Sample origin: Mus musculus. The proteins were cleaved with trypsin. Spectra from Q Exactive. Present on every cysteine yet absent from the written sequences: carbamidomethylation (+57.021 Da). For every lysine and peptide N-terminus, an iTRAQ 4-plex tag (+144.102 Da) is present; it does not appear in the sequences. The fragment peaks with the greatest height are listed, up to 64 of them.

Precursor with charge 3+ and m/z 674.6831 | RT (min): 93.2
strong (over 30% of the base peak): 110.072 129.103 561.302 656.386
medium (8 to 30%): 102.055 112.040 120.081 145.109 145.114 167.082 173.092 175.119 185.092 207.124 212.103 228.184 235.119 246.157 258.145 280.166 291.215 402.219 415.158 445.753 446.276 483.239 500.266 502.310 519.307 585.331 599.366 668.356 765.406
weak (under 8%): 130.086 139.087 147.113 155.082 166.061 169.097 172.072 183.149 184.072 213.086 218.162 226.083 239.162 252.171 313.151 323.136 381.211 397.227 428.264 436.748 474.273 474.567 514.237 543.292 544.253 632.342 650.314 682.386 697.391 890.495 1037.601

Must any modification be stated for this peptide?
Yes. Present: phosphorylation on S7.

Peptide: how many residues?
Peptide length = 16 residues.

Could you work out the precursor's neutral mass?
In daltons, 2021.027, from (m/z − 1.00728) × 3.

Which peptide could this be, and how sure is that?
TLSDPPS(+79.97)PLPHGPPNK (99%)

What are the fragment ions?
291.215 -> y1 | 502.310 -> y3 | 599.366 -> y4 | 656.386 -> y5 | 397.227 -> y6(2+) | 890.495 -> y7 | 445.753 -> y7(2+) | 246.157 -> b1 | 446.276 -> b3 | 561.302 -> b4 | 585.331 -> y10-H3PO4(2+) | 682.386 -> y12-H3PO4(2+) | 428.264 -> b3-H2O | 543.292 -> b4-H2O | 218.162 -> a1 | 110.072 -> H immonium | 145.109 -> intact tag

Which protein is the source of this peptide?
Arf-GAP with SH3 domain, ANK repeat and PH domain-containing protein 1 (Asap1, Q9QWY8), residues 852 to 867.

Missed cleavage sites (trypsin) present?
Count: 0.

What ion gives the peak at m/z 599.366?
The ion at m/z 599.366 is y4, corresponding to the last 4 residues (PPNK), charge 1+.